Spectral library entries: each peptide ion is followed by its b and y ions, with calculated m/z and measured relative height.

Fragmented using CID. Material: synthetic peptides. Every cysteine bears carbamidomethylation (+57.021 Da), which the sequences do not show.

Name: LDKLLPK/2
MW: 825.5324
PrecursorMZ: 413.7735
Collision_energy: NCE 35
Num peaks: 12
147.113 18 y1
229.118 94 b2
244.166 99 y2
292.194 1 b5 2+
299.718 92 y5 2+
340.721 7 b6 2+
357.213 89 b3
470.334 88 y4
583.381 94 b5
598.429 100 y5
680.434 23 b6
713.456 50 y6

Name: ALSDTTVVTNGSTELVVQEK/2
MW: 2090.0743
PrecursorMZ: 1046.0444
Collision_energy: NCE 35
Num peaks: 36
387.187 10 b4
404.214 16 y3
488.235 3 b5
503.282 43 y4
589.283 4 b6
602.351 22 y5
652.838 13 y12 2+
688.351 17 b7
715.435 17 y6
751.907 8 y14 2+
787.420 19 b8
802.430 2 y15 2+
844.477 12 y7
852.954 4 y16 2+
888.467 8 b9
945.525 18 y8
953.984 5 y18 2+
1002.510 7 b10
1010.526 2 y19 2+
1032.557 11 y9
1059.532 4 b11
1089.579 41 y10
1146.564 3 b12
1203.622 40 y11
1247.611 3 b13
1304.669 100 y12
1376.654 6 b14
1403.738 98 y13
1489.738 10 b15
1502.806 16 y14
1588.807 21 b16
1603.854 8 y15
1687.875 19 b17
1704.901 2 y16
1815.933 7 b18
1944.976 3 b19

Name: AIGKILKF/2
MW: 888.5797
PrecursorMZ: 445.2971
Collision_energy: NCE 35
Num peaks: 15
166.086 24 y1
185.128 22 b2
242.150 3 b3
294.181 13 y2
353.237 40 y6 2+
362.758 13 b7 2+
370.245 6 b4
407.265 6 y3
409.779 21 y7 2+
483.329 11 b5
520.349 14 y4
596.413 32 b6
648.444 3 y5
705.466 100 y6
724.508 34 b7

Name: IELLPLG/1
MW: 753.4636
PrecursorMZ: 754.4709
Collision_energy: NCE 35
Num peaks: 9
243.134 16 b2
286.176 100 y3
356.218 51 b3
399.260 9 y4
469.302 57 b4
512.344 9 y5
566.355 11 b5
641.387 3 y6
679.439 48 b6

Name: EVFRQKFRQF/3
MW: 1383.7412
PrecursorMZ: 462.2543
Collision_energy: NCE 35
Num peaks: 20
166.086 8 y1
225.627 8 y3 2+
229.118 5 b2
294.145 3 y2
299.161 13 y4 2+
330.677 4 b5 2+
363.208 5 y5 2+
394.724 4 b6 2+
427.238 3 y6 2+
450.246 96 y3
505.288 18 y7 2+
532.288 3 b4
546.309 6 b8 2+
578.822 100 y8 2+
597.314 64 y4
610.338 11 b9 2+
628.357 7 y9 2+
660.346 2 b5
725.409 4 y5
788.441 2 b6

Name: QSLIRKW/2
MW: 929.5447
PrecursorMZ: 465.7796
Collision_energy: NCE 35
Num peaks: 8
205.097 40 y1
301.692 100 y4 2+
363.735 60 b6 2+
401.750 20 y6 2+
489.293 20 y3
598.367 20 b5
715.461 40 y5
726.462 40 b6

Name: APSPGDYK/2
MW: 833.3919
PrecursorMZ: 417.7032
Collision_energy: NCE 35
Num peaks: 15
147.113 3 y1
169.097 19 b2
256.129 16 b3
290.142 8 y5 2+
310.176 91 y2
333.658 33 y6 2+
353.182 3 b4
382.185 100 y7 2+
425.203 1 y3
482.225 6 y4
525.230 75 b6
579.277 44 y5
666.309 57 y6
688.294 2 b7
763.362 5 y7

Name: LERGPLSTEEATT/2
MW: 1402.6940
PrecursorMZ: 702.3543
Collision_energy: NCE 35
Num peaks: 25
221.113 4 y2
292.150 1 y3
399.235 6 b3
421.193 3 y4
456.257 4 b4
492.261 2 b9 2+
550.235 4 y5
553.309 4 b5
556.783 13 b10 2+
581.291 2 y11 2+
592.301 44 b11 2+
642.825 100 b12 2+
645.812 4 y12 2+
651.283 10 y6
666.393 42 b6
738.315 10 y7
753.425 13 b7
854.473 12 b8
948.452 2 y9
983.516 18 b9
1005.474 5 y10
1112.558 16 b10
1161.575 4 y11
1183.595 40 b11
1284.643 1 b12

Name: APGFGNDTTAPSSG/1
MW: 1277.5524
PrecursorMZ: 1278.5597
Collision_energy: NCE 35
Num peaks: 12
418.193 2 y5
519.241 2 y6
659.278 15 b7
760.326 6 b8
861.374 21 b9
906.380 2 y10
932.411 100 b10
1053.448 2 y11
1110.470 51 y12
1116.496 4 b12
1203.528 13 b13
1207.523 12 y13

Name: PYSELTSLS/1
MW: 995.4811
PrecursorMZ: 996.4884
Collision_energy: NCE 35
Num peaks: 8
348.155 6 b3
477.198 12 b4
590.282 38 b5
649.340 25 y6
691.330 44 b6
736.372 12 y7
778.362 75 b7
891.446 100 b8

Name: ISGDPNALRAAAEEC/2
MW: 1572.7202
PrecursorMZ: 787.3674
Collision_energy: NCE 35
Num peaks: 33
308.091 9 y2
373.172 34 b4
437.134 5 y3
498.267 1 b10 2+
508.171 14 y4
533.786 2 b11 2+
552.759 4 y10 2+
569.304 4 b12 2+
579.208 5 y5
584.267 5 b6
601.285 40 y11 2+
633.826 13 b13 2+
650.245 10 y6
655.305 10 b7
658.799 2 y12 2+
687.309 7 y13 2+
698.347 71 b14 2+
730.825 6 y14 2+
768.389 15 b8
806.346 30 y7
919.430 22 y8
924.490 18 b9
990.467 12 y9
995.527 14 b10
1066.564 52 b11
1104.510 4 y10
1137.601 41 b12
1201.563 100 y11
1266.644 41 b13
1316.590 2 y12
1373.611 5 y13
1395.686 19 b14
1460.643 2 y14